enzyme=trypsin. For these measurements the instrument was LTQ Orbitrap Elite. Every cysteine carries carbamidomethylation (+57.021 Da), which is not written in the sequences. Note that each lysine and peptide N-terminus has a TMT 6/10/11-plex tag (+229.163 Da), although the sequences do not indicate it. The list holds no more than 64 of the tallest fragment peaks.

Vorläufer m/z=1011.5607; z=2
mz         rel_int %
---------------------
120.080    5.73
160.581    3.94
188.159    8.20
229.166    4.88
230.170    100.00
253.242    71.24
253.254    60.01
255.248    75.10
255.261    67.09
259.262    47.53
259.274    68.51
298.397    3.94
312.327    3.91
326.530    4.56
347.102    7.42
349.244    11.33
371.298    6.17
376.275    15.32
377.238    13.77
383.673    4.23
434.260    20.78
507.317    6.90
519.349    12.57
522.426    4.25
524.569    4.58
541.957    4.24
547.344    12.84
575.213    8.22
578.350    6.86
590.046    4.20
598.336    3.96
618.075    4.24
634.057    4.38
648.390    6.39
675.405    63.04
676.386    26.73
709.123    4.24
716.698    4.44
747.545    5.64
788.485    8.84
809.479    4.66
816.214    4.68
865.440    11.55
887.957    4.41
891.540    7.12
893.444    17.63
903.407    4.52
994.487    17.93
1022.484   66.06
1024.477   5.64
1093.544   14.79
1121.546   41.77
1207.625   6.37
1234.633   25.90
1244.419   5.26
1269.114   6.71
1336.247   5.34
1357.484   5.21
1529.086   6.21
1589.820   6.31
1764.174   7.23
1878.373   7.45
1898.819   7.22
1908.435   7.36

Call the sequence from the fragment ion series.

In neutral form, the 2+ precursor at m/z 1011.5607 has a mass of 2021.107 Da.

y series, C-terminal residue first, counted from water plus a proton (19.018):
y1 376.275: +357.257 = K(+229.16)
y2 507.317: +131.042 = M
y3 578.350: +71.033 = A
y4 675.405: +97.055 = P
y5 788.485: +113.080 = L/I
Beyond the last y ion, up to the whole peptide (MH+): 1233.63 = an unread stretch

Start at 1.007 (a proton) and follow the b series from the N-terminus:
b1 377.238: +376.231 = F with the terminal +229.16
b2 434.260: +57.022 = G
b3 547.344: +113.084 = L/I
b4 676.386: +129.042 = E
b6 893.444: +217.058 = possibly C(+57.02) + G (order not shown)
b7 1022.484: +129.040 = E
b8 1121.546: +99.062 = V
b9 1234.633: +113.087 = L/I

Partial sequence: FGLE(217.058 Da)EVLLPAMK. L = Leu or Ile.

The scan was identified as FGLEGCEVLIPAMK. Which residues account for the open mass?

The gap of 217.058 is GC(+57.02), calculated 217.052.
The whole peptide comes to 2021.110 Da, against 2021.107 measured.

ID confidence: firm
Labelled peaks:
120.080 → imm(F)
230.170 → tag ion
347.102 → int(EGC)
349.244 → a1
376.275 → y1
377.238 → b1
434.260 → b2
507.317 → y2
519.349 → a3
547.344 → b3
578.350 → y3
648.390 → a4
675.405 → y4
676.386 → b4
788.485 → y5
865.440 → a6
893.444 → b6
994.487 → a7
1022.484 → b7
1121.546 → b8
1234.633 → b9